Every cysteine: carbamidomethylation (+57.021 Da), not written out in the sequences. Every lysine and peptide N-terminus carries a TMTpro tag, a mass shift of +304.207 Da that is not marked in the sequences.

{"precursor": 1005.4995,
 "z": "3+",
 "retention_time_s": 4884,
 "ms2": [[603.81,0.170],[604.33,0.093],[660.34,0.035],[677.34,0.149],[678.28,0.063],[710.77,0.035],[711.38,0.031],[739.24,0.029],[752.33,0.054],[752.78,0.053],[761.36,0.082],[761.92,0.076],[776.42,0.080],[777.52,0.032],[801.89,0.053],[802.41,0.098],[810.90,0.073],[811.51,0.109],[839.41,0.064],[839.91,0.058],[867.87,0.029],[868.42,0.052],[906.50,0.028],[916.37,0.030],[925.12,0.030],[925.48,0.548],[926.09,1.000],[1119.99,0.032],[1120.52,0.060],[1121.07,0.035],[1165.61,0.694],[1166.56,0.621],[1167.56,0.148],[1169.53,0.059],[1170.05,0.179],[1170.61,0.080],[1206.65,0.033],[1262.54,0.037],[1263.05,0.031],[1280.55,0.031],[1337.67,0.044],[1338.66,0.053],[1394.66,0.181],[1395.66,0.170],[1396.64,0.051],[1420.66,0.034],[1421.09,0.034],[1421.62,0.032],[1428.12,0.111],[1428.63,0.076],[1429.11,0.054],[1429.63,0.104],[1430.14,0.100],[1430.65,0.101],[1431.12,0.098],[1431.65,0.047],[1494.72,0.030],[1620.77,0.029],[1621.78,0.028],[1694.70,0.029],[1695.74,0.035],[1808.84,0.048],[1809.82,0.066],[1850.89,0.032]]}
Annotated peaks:
b7^2+	603.81
y6 or b3	677.34
b10^2+	761.36
y7	776.42
y7 iso1	777.52
b11^2+	810.90
b13^2+	867.87
b14^2+	925.48
b17^2+	1119.99
y10	1165.61
y10 iso1	1166.56
y21^2+ or b18^2+	1170.05
b7	1206.65
y11	1280.55
y12	1337.67
y13	1394.66
y13 iso1	1395.66
b11	1620.77
b11 iso1	1621.78
y16	1695.74
y17	1808.84
y17 iso1	1809.82
Sequence: WADREEDITTVGGDPYEVGQVFAR (0.99)
Theoretical neutral mass: 3013.4742 Da
Mass error: +0.8 ppm
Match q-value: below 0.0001
Observed mass: 3013.477 Da

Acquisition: The sample was taken from Streptomyces formicae. Conditions of this sample: material: whole-cell biomass; medium: SFM agar; time: 5 days growth. The protease here was trypsin. Precursors were fragmented using CID; instrument: Orbitrap Eclipse. MS2 resolution: low (0.5 m/z tolerance).